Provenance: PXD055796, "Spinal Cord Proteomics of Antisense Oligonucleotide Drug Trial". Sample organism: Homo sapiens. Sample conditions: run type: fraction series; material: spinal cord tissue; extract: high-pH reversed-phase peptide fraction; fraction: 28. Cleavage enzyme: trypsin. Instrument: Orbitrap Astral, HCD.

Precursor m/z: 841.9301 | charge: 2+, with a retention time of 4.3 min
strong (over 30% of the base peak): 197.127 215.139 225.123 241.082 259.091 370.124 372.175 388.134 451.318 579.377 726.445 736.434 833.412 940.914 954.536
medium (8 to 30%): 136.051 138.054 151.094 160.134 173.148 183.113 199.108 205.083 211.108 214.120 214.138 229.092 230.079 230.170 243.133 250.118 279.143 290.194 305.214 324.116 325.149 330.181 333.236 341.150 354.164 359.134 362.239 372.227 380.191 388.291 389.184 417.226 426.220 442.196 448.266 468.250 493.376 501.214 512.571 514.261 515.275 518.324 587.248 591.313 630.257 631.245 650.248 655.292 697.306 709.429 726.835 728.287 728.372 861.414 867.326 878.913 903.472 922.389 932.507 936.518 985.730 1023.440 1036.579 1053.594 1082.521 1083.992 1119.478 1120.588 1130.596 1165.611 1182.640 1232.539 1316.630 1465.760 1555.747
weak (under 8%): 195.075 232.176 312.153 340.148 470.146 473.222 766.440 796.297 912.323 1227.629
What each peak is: a2 215.139, b2-H2O 225.123, b2 243.133, cleaved tag 305.214, b3-H2O 354.164, EEE-H2O internal 370.124, b3 372.175, EEE internal 388.134, y1 451.318, a4 473.222, b4 501.214, y2 579.377, b5 630.257, y3 726.445, precursor-NH3²⁺ 833.412, y5 954.536, y6-NH3 1036.579, y6 1053.594, y7-NH3 1165.611, y7 1182.640, b10 1232.539
Assignment: ELEEEVNNFQK[TMTpro]
Confidence in the match: 99%
Theoretical neutral mass: 1681.8484 Da | Precursor error: -1.6 ppm | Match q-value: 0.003 | Residues whose order the peaks leave open: E1-L2